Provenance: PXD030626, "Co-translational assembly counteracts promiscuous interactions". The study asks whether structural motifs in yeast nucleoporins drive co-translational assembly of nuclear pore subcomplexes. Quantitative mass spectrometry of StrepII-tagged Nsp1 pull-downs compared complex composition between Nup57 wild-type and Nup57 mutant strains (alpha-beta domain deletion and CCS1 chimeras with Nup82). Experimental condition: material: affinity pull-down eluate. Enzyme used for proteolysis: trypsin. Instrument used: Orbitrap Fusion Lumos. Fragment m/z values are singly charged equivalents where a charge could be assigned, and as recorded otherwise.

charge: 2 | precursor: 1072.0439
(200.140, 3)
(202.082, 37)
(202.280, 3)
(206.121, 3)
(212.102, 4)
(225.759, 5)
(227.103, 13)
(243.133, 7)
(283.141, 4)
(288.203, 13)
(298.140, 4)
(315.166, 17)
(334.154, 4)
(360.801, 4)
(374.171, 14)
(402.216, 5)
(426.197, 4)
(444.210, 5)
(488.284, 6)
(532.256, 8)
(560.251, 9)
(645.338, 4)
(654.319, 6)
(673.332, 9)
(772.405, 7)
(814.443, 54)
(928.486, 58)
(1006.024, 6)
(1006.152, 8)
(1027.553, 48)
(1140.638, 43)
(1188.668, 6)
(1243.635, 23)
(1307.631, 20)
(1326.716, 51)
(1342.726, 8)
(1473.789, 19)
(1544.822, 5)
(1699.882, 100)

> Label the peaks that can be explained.
- y(2)+, 288.203
- y(7)+, 814.443
- y(8)+, 928.486
- y(9)+, 1027.553
- y(10)+, 1140.638
- y(11)+, 1326.716
- y(12)+, 1473.789
- y(14)+, 1699.882
- b(2)+, 202.082
- b(3)+, 315.166
- b(4)+, 444.210
- b(3)-NH3+, 298.140
- b(4)-H2O+, 426.197
- NP internal, 212.102
- EP internal, 227.103
- LE internal, 243.133
- FW internal, 334.154
- PEF internal, 374.171
- PEFW internal, 560.251
- PEFWL internal, 673.332
- PEFWLV internal, 772.405

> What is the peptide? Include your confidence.
1. SNLEPEFWLVNPSLNDLR (almost certain)

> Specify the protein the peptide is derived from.
GTPase-activating protein GYP7 (GYP7, P48365), residues 186 to 203.

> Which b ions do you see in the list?
b2, b3 and b4.